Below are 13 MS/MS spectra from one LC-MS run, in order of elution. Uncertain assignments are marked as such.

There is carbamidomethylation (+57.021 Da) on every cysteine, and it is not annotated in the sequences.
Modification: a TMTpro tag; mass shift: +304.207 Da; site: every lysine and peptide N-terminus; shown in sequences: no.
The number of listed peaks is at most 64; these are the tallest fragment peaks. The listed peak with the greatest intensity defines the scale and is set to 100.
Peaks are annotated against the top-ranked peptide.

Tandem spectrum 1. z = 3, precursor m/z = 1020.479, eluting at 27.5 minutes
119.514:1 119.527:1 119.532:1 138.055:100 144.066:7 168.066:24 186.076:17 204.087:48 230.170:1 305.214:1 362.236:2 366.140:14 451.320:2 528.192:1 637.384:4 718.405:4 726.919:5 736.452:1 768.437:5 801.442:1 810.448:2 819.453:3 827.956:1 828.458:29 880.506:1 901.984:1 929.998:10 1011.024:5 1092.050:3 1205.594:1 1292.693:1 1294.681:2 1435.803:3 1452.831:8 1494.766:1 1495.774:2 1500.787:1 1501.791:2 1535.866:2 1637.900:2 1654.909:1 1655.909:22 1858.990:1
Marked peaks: {"451.32": "y1 +K", "637.38": "y3 +GE", "736.45": "y4 +V", "880.51": "y6 +GS", "362.24": "b1 +G", "138.06": "HexNAc fragment", "144.07": "HexNAc fragment", "168.07": "HexNAc-2H2O", "186.08": "HexNAc-H2O", "204.09": "HexNAc", "366.14": "HexHexNAc", "528.19": "Hex2HexNAc", "726.92": "Y0^2", "828.46": "Y1^2", "930.00": "Y2^2", "1011.02": "Y3^2", "1092.05": "Y4^2", "1452.83": "Y0", "1655.91": "Y1", "1858.99": "Y2", "305.21": "whole tag"}
Interpretation: GPNGSVGEK plus an N-glycan near 1607 Da; its composition is open
Reliability: highly likely, 90%

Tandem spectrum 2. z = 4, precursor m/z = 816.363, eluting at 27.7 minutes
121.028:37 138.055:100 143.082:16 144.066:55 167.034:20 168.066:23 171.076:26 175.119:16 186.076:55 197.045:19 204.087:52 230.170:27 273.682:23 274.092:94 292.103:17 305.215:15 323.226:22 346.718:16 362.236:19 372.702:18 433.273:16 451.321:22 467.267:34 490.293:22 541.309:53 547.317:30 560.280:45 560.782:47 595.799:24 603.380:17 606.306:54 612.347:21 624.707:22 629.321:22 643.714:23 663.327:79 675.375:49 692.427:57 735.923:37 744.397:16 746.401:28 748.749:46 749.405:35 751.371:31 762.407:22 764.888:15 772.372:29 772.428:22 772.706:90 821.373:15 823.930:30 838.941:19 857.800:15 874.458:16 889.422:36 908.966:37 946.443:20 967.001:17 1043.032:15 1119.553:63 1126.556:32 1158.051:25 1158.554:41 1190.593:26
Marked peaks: {"175.12": "y1 +R", "541.31": "y5", "612.35": "y6 +A", "749.41": "y7 +H", "1119.55": "y11", "560.28": "y11^2", "1190.59": "y12 +A", "595.80": "y12^2", "362.24": "b1 +G", "433.27": "b2 +A", "490.29": "b3 +G", "547.32": "b4 +G", "675.38": "b5 +Q", "762.41": "b6 +S", "744.40": "b6-H2O", "138.06": "HexNAc fragment", "144.07": "HexNAc fragment", "168.07": "HexNAc-2H2O", "186.08": "HexNAc-H2O", "204.09": "HexNAc", "274.09": "NeuAc-H2O", "292.10": "NeuAc", "772.37": "Y0^3", "1158.05": "Y0^2", "305.22": "whole tag", "560.78": "y11^2 13C", "1158.55": "Y0^2 13C"}
Interpretation: GAGGQSM[Oxidation]SEAPTGDHAPAPTR with O-linked sugar of composition HexNAc1Hex1NeuAc2 (+947.323 Da) (unlocalised)
Reliability: highly likely, 90%

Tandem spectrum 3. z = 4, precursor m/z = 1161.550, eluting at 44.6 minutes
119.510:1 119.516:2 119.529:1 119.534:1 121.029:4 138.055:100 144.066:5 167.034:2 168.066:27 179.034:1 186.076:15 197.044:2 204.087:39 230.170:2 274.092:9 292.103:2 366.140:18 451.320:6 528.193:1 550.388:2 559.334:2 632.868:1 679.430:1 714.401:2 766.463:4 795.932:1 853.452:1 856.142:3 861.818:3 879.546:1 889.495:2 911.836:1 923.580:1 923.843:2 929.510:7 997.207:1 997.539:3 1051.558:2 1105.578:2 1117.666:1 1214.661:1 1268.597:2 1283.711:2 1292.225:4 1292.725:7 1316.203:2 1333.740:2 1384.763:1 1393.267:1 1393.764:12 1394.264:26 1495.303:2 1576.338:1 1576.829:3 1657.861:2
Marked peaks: {"451.32": "y1 +K", "550.39": "y2 +V", "679.43": "y3 +E", "766.46": "y4 +S", "879.55": "y5 +I", "923.58": "b3 +GKE", "1117.67": "b5 +GH", "559.33": "b5^2", "632.87": "b6^2 +F", "714.40": "b7^2 +Y", "795.93": "b8^2 +Y", "138.06": "HexNAc fragment", "144.07": "HexNAc fragment", "168.07": "HexNAc-2H2O", "186.08": "HexNAc-H2O", "204.09": "HexNAc", "274.09": "NeuAc-H2O", "292.10": "NeuAc", "366.14": "HexHexNAc", "528.19": "Hex2HexNAc", "861.82": "Y0^3", "929.51": "Y1^3", "997.21": "Y2^3", "1292.23": "Y0^2", "1393.76": "Y1^2", "1495.30": "Y2^2", "1576.34": "Y3^2", "997.54": "Y2^3 13C", "1292.73": "Y0^2 13C", "1394.26": "Y1^2 13C", "1576.83": "Y3^2 13C"}
Interpretation: GKEGHFYYNISEVK with an N-glycan of about 2060 Da, composition not settled
Reliability: highly likely, 90%

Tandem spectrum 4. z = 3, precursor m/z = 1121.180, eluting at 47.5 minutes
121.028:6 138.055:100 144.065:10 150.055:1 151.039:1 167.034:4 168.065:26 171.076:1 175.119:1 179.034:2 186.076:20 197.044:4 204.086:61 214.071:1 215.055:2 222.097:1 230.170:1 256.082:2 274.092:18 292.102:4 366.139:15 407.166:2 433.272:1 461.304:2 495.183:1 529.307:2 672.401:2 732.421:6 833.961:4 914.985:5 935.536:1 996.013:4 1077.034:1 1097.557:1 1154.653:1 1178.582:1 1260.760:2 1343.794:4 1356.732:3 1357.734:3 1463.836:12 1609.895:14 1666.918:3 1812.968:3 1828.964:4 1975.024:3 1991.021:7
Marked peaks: {"175.12": "y1 +R", "529.31": "y5", "138.06": "HexNAc fragment", "144.07": "HexNAc fragment", "168.07": "HexNAc-2H2O", "186.08": "HexNAc-H2O", "204.09": "HexNAc", "274.09": "NeuAc-H2O", "292.10": "NeuAc", "366.14": "HexHexNAc", "732.42": "Y1^2", "833.96": "Y2^2", "914.99": "Y3^2", "996.01": "Y4^2", "1077.03": "Y5^2", "1260.76": "Y0", "1463.84": "Y1", "1609.90": "Y1+Fuc", "1666.92": "Y2", "1812.97": "Y2+Fuc", "1828.96": "Y3", "1991.02": "Y4"}
Interpretation: N[Glycan:HexNAc5Hex4Fuc1NeuAc1]LTVPGSLR
Reliability: highly likely, 90%

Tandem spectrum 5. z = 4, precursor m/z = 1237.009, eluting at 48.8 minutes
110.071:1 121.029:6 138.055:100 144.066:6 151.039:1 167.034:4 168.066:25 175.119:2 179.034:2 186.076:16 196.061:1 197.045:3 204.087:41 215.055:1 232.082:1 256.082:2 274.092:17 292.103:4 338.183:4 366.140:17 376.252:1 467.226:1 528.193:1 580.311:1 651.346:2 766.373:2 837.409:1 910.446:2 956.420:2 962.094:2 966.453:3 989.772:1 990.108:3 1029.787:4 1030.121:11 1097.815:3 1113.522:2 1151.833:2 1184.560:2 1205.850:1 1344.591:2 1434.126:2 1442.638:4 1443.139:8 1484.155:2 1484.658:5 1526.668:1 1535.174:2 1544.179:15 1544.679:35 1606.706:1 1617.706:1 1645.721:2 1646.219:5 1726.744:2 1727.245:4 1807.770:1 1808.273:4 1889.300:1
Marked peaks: {"175.12": "y1 +R", "338.18": "y2 +Y", "467.23": "y3 +E", "580.31": "y4 +L", "651.35": "y5 +A", "910.45": "y7 +CV", "376.25": "b1 +A", "766.37": "b4 +CTE", "837.41": "b5 +A", "966.45": "b6 +E", "1113.52": "b7 +F", "1184.56": "b8 +A", "1344.59": "b9 +C", "138.06": "HexNAc fragment", "144.07": "HexNAc fragment", "168.07": "HexNAc-2H2O", "186.08": "HexNAc-H2O", "204.09": "HexNAc", "366.14": "HexHexNAc", "528.19": "Hex2HexNAc", "962.09": "Y0^3", "1029.79": "Y1^3", "1442.64": "Y0^2", "1544.18": "Y1^2", "1645.72": "Y2^2", "1726.74": "Y3^2", "1807.77": "Y4^2", "110.07": "immonium H", "1030.12": "Y1^3 13C", "1443.14": "Y0^2 13C", "1544.68": "Y1^2 13C", "1646.22": "Y2^2 13C", "1727.25": "Y3^2 13C", "1808.27": "Y4^2 13C"}
Interpretation: ACTEAEFACHSYNECVALEYR plus an N-glycan near 2061 Da; its composition is open
Reliability: highly likely, 90%

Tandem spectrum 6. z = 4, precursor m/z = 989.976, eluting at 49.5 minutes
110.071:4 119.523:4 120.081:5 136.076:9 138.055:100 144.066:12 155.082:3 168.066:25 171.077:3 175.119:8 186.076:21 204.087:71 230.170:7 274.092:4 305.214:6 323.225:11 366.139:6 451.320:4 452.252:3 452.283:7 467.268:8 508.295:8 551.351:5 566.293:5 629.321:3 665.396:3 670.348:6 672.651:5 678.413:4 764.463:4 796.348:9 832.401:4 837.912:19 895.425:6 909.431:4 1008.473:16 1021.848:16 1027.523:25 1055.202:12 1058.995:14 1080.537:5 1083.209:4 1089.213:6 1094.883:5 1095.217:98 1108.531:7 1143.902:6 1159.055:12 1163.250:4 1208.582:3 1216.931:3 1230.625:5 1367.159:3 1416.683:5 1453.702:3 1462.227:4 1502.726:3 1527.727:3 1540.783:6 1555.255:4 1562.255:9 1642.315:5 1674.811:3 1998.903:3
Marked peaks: {"175.12": "y1 +R", "1230.63": "y11", "1674.81": "y14 +QCR", "837.91": "y14^2", "895.43": "y15^2 +D", "1008.47": "y17^2 +PE", "672.65": "y17^3", "1059.00": "y18^2 +T", "1108.53": "y19^2 +V", "1159.06": "y20^2 +T", "1208.58": "y21^2 +V", "452.28": "b1 +F", "551.35": "b2 +V", "665.40": "b3 +N", "764.46": "b4 +V", "1998.90": "y17-NH3", "138.06": "HexNAc fragment", "144.07": "HexNAc fragment", "168.07": "HexNAc-2H2O", "186.08": "HexNAc-H2O", "204.09": "HexNAc", "366.14": "HexHexNAc", "1027.52": "Y0^3", "1095.22": "Y1^3", "1143.90": "Y1+Fuc^3", "1216.93": "Y3^3", "1540.78": "Y0^2", "1642.32": "Y1^2", "120.08": "immonium F", "305.21": "whole tag"}
Interpretation: FVNVTVTPEDQCRPNNVCTGVLTR with an N-glycan of composition HexNAc2Hex2Fuc1 (+876.322 Da) (unlocalised)
Reliability: highly likely, 90%

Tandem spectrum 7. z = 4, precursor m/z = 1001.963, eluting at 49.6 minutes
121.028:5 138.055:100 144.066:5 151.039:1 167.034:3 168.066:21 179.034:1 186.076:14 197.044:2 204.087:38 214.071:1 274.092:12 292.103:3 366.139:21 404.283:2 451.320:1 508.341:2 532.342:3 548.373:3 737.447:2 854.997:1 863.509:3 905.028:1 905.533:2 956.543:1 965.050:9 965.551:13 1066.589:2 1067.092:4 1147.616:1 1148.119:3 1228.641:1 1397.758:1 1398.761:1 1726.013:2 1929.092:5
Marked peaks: {"451.32": "y1 +K", "508.34": "y2 +G", "737.45": "y4 +TQ", "404.28": "b1 +V", "532.34": "b2 +Q", "138.06": "HexNAc fragment", "144.07": "HexNAc fragment", "168.07": "HexNAc-2H2O", "186.08": "HexNAc-H2O", "204.09": "HexNAc", "274.09": "NeuAc-H2O", "292.10": "NeuAc", "366.14": "HexHexNAc", "863.51": "Y0^2", "965.05": "Y1^2", "1066.59": "Y2^2", "1147.62": "Y3^2", "1228.64": "Y4^2", "1726.01": "Y0", "1929.09": "Y1", "965.55": "Y1^2 13C", "1067.09": "Y2^2 13C", "1148.12": "Y3^2 13C"}
Interpretation: VQPFN[Glycan:HexNAc5Hex6NeuAc1]VTQGK
Reliability: highly likely, 90%

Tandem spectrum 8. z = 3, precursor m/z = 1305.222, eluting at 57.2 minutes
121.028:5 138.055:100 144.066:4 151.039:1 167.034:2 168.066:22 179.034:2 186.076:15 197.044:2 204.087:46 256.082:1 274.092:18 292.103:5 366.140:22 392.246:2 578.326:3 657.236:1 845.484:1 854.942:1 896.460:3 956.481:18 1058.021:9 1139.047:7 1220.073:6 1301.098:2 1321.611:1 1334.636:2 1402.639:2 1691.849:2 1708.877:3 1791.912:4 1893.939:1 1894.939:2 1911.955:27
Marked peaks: {"392.25": "b1 +S", "578.33": "b2 +W", "845.48": "b5 +PAV", "138.06": "HexNAc fragment", "144.07": "HexNAc fragment", "168.07": "HexNAc-2H2O", "186.08": "HexNAc-H2O", "204.09": "HexNAc", "274.09": "NeuAc-H2O", "292.10": "NeuAc", "366.14": "HexHexNAc", "657.24": "HexHexNAcNeuAc", "854.94": "Y0^2", "956.48": "Y1^2", "1058.02": "Y2^2", "1139.05": "Y3^2", "1220.07": "Y4^2", "1301.10": "Y5^2", "1708.88": "Y0", "1911.96": "Y1"}
Interpretation: SWPAVGN[Glycan:HexNAc4Hex5NeuAc2]CSSALR
Reliability: highly likely, 90%

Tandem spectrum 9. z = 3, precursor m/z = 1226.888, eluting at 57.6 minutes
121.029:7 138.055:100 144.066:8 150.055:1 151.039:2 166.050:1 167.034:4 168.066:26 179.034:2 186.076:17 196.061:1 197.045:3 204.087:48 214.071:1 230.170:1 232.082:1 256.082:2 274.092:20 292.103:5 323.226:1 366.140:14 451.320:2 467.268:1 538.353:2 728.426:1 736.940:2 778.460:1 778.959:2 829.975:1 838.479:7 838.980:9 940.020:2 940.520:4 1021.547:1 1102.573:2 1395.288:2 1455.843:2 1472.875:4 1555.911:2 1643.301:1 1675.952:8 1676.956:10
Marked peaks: {"451.32": "y1 +K", "538.35": "y2 +S", "138.06": "HexNAc fragment", "144.07": "HexNAc fragment", "168.07": "HexNAc-2H2O", "186.08": "HexNAc-H2O", "204.09": "HexNAc", "274.09": "NeuAc-H2O", "292.10": "NeuAc", "366.14": "HexHexNAc", "736.94": "Y0^2", "838.48": "Y1^2", "940.02": "Y2^2", "1472.88": "Y0", "1675.95": "Y1", "838.98": "Y1^2 13C", "940.52": "Y2^2 13C", "1676.96": "Y1 13C"}
Interpretation: GVNFN[Glycan:HexNAc4Hex5NeuAc2]VSK at M+1
Reliability: highly likely, 90%

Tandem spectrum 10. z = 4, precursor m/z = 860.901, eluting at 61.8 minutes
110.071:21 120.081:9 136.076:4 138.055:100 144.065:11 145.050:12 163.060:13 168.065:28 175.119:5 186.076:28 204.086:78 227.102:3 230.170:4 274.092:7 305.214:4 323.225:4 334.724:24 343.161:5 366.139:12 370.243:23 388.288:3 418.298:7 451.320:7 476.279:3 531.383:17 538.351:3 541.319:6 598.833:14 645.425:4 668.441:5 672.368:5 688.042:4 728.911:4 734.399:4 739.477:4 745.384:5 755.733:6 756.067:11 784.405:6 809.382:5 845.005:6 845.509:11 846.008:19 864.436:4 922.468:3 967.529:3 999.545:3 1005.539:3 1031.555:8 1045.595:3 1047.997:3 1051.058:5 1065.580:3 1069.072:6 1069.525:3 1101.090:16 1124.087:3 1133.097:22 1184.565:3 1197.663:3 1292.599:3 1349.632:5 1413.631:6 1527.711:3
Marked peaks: {"175.12": "y1 +R", "418.30": "b1 +L", "531.38": "b2 +L", "668.44": "b3 +H", "334.72": "b3^2", "739.48": "b4 +A", "370.24": "b4^2", "541.32": "b8^2", "598.83": "b9^2 +D", "672.37": "b10^2 +F", "728.91": "b11^2 +L", "138.06": "HexNAc fragment", "144.07": "HexNAc fragment", "168.07": "HexNAc-2H2O", "186.08": "HexNAc-H2O", "204.09": "HexNAc", "366.14": "HexHexNAc", "688.04": "Y0^3", "755.73": "Y1^3", "1031.56": "Y0^2", "1133.10": "Y1^2", "343.16": "int LGGD", "110.07": "immonium H", "120.08": "immonium F", "305.21": "whole tag", "756.07": "Y1^3 13C"}
Interpretation: LLHALGGDDFLGM[Oxidation]LN[Glycan:HexNAc2Hex6]R
Reliability: highly likely, 90%

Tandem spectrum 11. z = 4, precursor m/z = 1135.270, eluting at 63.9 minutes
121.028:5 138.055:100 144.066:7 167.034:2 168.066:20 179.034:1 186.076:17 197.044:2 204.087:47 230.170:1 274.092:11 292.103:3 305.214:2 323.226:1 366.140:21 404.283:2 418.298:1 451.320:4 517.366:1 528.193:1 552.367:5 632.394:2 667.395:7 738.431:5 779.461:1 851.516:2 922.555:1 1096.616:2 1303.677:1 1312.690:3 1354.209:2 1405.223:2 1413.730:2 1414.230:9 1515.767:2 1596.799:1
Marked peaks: none
Interpretation: unknown

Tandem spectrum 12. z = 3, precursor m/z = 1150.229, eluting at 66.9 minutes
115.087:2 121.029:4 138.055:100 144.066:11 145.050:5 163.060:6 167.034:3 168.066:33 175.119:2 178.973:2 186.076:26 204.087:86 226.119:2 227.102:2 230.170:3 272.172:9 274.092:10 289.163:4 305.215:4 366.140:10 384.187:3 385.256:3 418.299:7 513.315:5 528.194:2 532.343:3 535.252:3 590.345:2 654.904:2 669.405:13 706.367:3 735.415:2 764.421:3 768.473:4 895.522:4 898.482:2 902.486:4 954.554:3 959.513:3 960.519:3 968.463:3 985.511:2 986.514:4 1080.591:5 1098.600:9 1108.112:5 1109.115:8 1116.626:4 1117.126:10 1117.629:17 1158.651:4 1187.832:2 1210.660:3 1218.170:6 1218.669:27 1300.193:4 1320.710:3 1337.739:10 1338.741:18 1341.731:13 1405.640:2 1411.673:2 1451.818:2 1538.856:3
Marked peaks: {"175.12": "y1 +R", "272.17": "y2 +P", "385.26": "y3 +L", "513.32": "y4 +Q", "669.41": "y6 +GV", "768.47": "y7 +V", "954.55": "y8 +W", "1337.74": "y12", "418.30": "b1 +L", "532.34": "b2 +N", "895.52": "b5 +YSL", "1320.71": "y12-NH3", "764.42": "b4-H2O", "138.06": "HexNAc fragment", "144.07": "HexNAc fragment", "168.07": "HexNAc-2H2O", "186.08": "HexNAc-H2O", "204.09": "HexNAc", "366.14": "HexHexNAc", "528.19": "Hex2HexNAc", "1116.63": "Y0^2", "1218.17": "Y1^2", "384.19": "int PTGQ", "305.22": "whole tag", "1117.13": "Y0^2 13C", "1117.63": "Y0^2 13C2"}
Interpretation: LN[Glycan:HexNAc2Hex5]YSLPTGQWVGVQLPR
Reliability: highly likely, 90%

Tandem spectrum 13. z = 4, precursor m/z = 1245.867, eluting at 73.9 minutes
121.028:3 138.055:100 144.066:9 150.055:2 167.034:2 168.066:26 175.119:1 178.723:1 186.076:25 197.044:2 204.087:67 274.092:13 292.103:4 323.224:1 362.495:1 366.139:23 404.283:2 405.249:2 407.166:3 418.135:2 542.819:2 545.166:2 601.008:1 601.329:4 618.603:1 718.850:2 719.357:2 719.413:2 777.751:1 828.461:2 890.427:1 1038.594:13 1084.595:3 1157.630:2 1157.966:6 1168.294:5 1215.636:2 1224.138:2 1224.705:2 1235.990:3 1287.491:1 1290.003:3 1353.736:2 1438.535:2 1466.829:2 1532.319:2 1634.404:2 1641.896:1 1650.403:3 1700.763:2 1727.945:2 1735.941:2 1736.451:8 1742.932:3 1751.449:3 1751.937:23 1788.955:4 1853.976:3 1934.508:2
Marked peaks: {"175.12": "y1 +R", "601.33": "y5", "828.46": "y7 +NL", "1038.59": "y9 +PL", "1224.71": "y11 +SV", "1353.74": "y12 +E", "1466.83": "y13 +L", "1788.96": "y16 +HNA", "138.06": "HexNAc fragment", "144.07": "HexNAc fragment", "168.07": "HexNAc-2H2O", "186.08": "HexNAc-H2O", "204.09": "HexNAc", "274.09": "NeuAc-H2O", "292.10": "NeuAc", "366.14": "HexHexNAc", "1168.29": "Y1^3", "1235.99": "Y2^3", "1290.00": "Y3^3", "1650.40": "Y0^2", "1751.94": "Y1^2", "1934.51": "Y3^2"}
Interpretation: LNNLTFLYLDHNALESVPLNLPESLR carrying about 1679 Da of N-glycan of unsettled composition, taking the precursor as the M+2 isotope peak
Reliability: highly likely, 90%

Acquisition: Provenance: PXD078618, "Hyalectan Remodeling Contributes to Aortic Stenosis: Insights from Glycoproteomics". Taxonomy: Homo sapiens. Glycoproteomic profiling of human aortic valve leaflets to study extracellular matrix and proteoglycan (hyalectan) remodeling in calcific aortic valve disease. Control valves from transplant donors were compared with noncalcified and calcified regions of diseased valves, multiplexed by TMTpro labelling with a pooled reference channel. Experimental condition: material: aortic valve leaflet; extract: guanidine HCl extract, glycopeptide enriched (HILIC-Z); multiplexed groups: control valve, noncalcified and calcified regions of diseased valve, pooled reference. Digestion enzyme: trypsin. Mass spectrometer Orbitrap Ascend, fragmentation HCD.